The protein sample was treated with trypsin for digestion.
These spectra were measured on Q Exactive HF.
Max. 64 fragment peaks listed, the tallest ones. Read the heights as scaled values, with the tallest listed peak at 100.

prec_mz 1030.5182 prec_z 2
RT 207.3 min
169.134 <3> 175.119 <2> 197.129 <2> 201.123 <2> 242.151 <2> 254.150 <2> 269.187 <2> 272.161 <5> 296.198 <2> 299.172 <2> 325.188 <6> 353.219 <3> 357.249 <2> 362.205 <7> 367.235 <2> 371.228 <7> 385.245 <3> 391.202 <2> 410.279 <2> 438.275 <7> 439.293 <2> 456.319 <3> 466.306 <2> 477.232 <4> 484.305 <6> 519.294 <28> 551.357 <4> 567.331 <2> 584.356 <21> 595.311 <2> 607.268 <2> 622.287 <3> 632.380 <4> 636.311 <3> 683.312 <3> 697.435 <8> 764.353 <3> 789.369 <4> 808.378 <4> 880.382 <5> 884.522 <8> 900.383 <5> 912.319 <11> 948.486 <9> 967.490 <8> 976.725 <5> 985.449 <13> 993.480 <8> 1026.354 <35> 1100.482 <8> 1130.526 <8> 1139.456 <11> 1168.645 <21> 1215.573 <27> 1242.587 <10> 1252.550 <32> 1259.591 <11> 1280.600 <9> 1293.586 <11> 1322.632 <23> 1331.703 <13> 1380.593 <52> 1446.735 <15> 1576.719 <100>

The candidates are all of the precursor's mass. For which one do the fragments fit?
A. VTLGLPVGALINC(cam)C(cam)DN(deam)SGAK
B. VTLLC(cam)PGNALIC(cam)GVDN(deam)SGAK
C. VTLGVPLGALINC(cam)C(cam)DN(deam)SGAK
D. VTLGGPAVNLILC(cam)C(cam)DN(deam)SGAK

A, that is, VTLGLPVGALINC(cam)C(cam)DN(deam)SGAK. Looking at matched b and y ions, we get 11 for A, 3 for B, 9 for C and 6 for D.

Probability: 0.99
Fragment annotation:
- int(PV-CO), 169.134
- int(PV), 197.129
- b2+, 201.123
- int(GAL), 242.151
- int(PVG), 254.150
- int(TLG), 272.161
- b3-H2O+, 296.198
- int(PVGA), 325.188
- b4-H2O+, 353.219
- y4+, 362.205
- int(GLPV), 367.235
- b4+, 371.228
- int(TLGL), 385.245
- int(PVGAL), 438.275
- a5+, 456.319
- b5-H2O+, 466.306
- y5+, 477.232
- b5+, 484.305
- int(PVGALI), 551.357
- y8+, 912.319
- y9+, 1026.354
- y10+, 1139.456
- y11+, 1252.550
- y13+, 1380.593
- y15+, 1576.719